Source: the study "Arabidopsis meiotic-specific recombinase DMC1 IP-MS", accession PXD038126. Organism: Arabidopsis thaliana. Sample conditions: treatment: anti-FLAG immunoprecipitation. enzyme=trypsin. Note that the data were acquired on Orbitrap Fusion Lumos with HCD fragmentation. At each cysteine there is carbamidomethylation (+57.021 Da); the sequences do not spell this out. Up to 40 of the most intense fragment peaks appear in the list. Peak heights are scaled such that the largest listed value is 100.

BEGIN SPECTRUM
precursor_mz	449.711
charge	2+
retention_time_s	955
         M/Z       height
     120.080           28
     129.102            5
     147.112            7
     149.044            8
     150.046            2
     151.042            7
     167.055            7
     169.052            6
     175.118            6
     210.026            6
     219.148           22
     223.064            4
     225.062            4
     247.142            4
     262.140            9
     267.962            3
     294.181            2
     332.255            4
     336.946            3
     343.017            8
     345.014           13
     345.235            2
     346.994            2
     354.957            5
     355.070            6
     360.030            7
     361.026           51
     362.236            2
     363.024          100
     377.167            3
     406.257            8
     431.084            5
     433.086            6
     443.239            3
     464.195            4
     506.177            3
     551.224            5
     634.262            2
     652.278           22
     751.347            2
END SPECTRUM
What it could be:
1. FVTSSDDK, probability 0.99
PTMs: none | Formula: C38H59N9O16 | Theoretical neutral mass: 897.4080 Da | Intensity explained: 29% | Bonds covered: 7 of 7 | Neutral mass: 897.407 Da | Stretches of unproven order: none
Peaks accounted for: 120.080 is Imm-F, 129.102 is y1-H2O+, 147.112 is y1+, 219.148 is a2+, 247.142 is b2+, 262.140 is y2+, 377.167 is y3+, 464.195 is y4+, 551.224 is y5+, 634.262 is y6-H2O+, 652.278 is y6+, 751.347 is y7+